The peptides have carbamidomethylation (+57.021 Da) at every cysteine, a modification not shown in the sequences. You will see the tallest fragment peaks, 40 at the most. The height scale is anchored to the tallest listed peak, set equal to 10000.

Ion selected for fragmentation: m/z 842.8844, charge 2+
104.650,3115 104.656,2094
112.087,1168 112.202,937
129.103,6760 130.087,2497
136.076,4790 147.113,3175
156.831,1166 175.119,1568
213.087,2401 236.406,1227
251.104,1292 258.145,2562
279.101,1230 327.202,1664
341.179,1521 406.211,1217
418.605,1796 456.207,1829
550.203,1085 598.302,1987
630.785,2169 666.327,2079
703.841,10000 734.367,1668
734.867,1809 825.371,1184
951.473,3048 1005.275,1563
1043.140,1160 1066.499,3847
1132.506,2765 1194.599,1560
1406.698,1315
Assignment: YDPDKDERPYMQK, 99%
Theoretical neutral mass: 1683.7563 Da; Precursor error: -1.2 ppm; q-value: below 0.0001; Protein: Succinate dehydrogenase iron-sulfur subunit (L490_3451, A0ABR4RIG5); Taxon: Bordetella bronchiseptica; Order not fixed by the main ion series: Y1-D2, P3-D4, E7-R8, P9-Y10, M11-Q12
Peak identities:
y1	147.113
y3	406.211
y5	666.327
y7	951.473
y8	1066.499
y9	1194.599
y11	1406.698
y11++	703.841
b2	279.101
y1-H2O	129.103
y1-NH3	130.087
y2-NH3	258.145
a2	251.104
int. DP	213.087
int. PDK	341.179
int. DPDK	456.207
R-NH3 immonium	112.087
Y immonium	136.076

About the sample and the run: In terms of species, the sample is from Bordetella bronchiseptica. Recorded for this sample: material: cells; medium: Stainer-Scholte medium. The protease used was trypsin. Mass spectrometer used: Q Exactive.